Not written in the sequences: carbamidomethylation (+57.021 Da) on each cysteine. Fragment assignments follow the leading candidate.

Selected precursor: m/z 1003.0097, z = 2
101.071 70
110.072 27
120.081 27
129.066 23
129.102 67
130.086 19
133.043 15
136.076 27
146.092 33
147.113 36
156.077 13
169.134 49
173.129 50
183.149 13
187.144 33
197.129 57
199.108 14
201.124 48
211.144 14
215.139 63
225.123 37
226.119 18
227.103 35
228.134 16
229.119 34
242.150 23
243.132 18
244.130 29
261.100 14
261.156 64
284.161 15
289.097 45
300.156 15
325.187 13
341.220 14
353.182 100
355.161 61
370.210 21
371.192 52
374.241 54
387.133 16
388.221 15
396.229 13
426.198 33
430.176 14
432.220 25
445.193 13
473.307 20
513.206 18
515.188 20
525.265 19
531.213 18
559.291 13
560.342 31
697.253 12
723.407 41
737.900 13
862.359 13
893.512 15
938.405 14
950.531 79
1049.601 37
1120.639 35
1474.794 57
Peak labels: 101.07: imm(Q), 129.10: y1-H2O, 130.09: y1-NH3, 133.04: imm(C(cam)), 136.08: imm(Y), 147.11: y1, 199.11: internal PE-CO, 215.14: a2, 225.12: b2-H2O, 227.10: internal PE, 228.13: internal LN, 242.15: internal IQ, 243.13: b2, 244.13: y2-NH3, 261.10: internal QC-CO, 261.16: y2, 289.10: internal QC, 353.18: b3-H2O, 355.16: internal PEQ, 371.19: b3, 374.24: y3, 387.13: internal CPE, 426.20: internal PEQA, 473.31: y4, 525.27: internal PEQAV, 560.34: y5, 723.41: y6, 737.90: y14(2+), 893.51: y8, 938.41: b8-H2O, 950.53: y9, 1049.60: y10, 1120.64: y11, 1474.79: y14
Possible identities:
1) EIQCPEQAVGGIYSVLNK, 0.99
Precursor error: +3.1 ppm; Explained intensity: 65%; Protein match: Elongation factor 2 (EFT1, P32324); Position in protein: 732-749; Species: Saccharomyces cerevisiae; Measured neutral mass: 2004.005 Da; Specificity: one end was not made by the enzyme; Order taken from the database: E1-I2, P5-Q7, G11-I12

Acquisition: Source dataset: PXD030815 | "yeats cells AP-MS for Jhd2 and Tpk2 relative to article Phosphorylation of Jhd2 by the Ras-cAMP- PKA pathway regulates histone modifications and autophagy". The sample was obtained from Saccharomyces cerevisiae. The study asks how glucose availability, via the Ras-cAMP-PKA pathway, regulates histone H3K4 trimethylation through phosphorylation of the demethylase Jhd2 by the PKA subunit Tpk2. Affinity purification-mass spectrometry of tagged Jhd2 and Tpk2 from yeast was used to find interacting proteins and to map Jhd2 phosphorylation sites (S321, S340). Protease: trypsin. Fragment spectra were generated by HCD and measured on Q Exactive HF.